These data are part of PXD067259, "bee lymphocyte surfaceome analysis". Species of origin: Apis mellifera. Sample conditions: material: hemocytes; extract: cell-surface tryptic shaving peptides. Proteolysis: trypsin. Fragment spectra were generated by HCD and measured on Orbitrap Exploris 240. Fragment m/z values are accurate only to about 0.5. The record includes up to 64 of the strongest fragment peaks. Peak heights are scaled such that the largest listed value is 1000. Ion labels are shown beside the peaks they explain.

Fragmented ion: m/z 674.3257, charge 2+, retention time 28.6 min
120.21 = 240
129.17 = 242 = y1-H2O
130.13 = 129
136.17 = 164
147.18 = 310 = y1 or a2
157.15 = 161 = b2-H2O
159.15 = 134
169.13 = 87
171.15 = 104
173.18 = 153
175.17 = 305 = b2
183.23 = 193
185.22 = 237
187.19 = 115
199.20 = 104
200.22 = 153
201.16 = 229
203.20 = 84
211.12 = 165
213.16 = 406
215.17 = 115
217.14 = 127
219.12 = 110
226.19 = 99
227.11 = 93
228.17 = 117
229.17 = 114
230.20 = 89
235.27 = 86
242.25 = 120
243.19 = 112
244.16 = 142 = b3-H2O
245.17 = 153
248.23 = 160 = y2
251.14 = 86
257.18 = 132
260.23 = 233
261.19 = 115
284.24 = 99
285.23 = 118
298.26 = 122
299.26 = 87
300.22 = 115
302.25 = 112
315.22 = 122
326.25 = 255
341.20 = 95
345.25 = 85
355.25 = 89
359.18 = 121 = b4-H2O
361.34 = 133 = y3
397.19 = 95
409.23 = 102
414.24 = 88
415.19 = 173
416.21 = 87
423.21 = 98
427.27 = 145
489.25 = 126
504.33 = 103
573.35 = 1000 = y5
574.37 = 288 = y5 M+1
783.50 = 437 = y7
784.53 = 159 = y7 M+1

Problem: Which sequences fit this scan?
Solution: SSSDGMPIPDITK
Assignment confidence: 0.99

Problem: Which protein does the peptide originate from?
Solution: Bee antiviral protein-1 (bap-1, A0A222LPT2), residues 256 to 268 (not unique: other genes encoding it, 1).

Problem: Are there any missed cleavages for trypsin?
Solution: It has none.

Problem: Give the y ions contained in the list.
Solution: y2, y3, y5 and y7.